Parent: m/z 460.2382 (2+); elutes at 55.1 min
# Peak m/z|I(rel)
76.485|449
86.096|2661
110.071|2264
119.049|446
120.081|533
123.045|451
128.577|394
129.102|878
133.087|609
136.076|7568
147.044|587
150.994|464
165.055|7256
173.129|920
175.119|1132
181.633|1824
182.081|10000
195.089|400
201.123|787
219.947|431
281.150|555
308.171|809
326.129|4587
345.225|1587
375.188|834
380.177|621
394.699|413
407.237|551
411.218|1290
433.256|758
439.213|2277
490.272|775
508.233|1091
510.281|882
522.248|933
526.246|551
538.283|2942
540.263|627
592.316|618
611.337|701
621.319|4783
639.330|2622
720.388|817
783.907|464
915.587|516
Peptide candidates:
- MGHLVTVY	99%
Formula: C42H66N10O11S
Monoisotopic mass: 918.4633 Da
Cleavages seen: 5 of 7
Residues whose order the peaks leave open: M1-H3
Peak labels: 182.08 y1 +Y | 281.15 y2 +V | 326.13 b3 +MGH | 439.21 b4 +L | 538.28 b5 +V | 639.33 b6 +T | 621.32 b6-H2O | 720.39 b7-H2O | 411.22 a4 | 611.34 a6 | 173.13 VT-CO internal | 195.09 GH internal | 201.12 VT internal | 308.17 GHL internal | 86.10 imm L/I | 110.07 imm H | 136.08 imm Y

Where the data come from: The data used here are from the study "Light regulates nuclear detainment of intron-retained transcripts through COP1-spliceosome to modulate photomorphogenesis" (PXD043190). Derived from Arabidopsis thaliana. Experimental condition: genotype: DCS1 overexpression (YFP tag); treatment: immunoprecipitation bait DCS1 (YFP tag). Enzyme: trypsin. Acquired on Orbitrap Fusion with HCD.